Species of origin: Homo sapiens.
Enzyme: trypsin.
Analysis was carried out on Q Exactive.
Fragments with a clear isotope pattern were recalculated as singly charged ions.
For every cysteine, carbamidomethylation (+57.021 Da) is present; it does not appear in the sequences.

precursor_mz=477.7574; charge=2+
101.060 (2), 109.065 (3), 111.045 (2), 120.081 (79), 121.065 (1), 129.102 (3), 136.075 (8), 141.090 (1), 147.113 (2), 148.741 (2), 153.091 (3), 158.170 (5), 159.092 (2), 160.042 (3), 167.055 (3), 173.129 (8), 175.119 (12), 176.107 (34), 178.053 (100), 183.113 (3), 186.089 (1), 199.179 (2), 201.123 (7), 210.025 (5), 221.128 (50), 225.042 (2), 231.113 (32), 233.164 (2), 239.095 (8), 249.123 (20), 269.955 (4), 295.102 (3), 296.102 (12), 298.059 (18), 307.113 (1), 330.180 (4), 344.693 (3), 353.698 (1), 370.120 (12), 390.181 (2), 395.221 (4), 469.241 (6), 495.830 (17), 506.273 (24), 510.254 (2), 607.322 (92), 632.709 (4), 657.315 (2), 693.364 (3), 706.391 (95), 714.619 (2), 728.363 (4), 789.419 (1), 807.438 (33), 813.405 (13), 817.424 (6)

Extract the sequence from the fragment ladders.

A precursor at m/z 477.7574 with charge 2+ means a neutral mass of 953.500 Da.

y series read C-terminus first; origin at water plus a proton (19.018):
y1 175.119: +156.101 = R
y 506.273: +331.154 = a stretch of undetermined residues
y 607.322: +101.049 = T
y 706.391: +99.069 = V
y 807.438: +101.047 = T
From the last y ion to the whole peptide (MH+): 147.07 = F

Sequence with mass gaps: FTVT[331.154]R.

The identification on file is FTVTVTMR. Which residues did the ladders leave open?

VTM accounts for the 331.154 gap (calc. 331.157).
The whole peptide comes to 953.500 Da, against 953.500 measured.

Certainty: high
Peak labels:
y1	175.119
y4	506.273
y5	607.322
y6	706.391
y6(2+)	353.698
y7	807.438
b2	249.123
y3-NH3	390.181
y6-H2O(2+)	344.693
y7-H2O	789.419
y7-H2O(2+)	395.221
b2-H2O	231.113
b3-H2O	330.180
a2	221.128
p-NH3(2+)	469.241
TV-CO internal	173.129
TV-H2O internal	183.113
TV internal	201.123
F immonium	120.081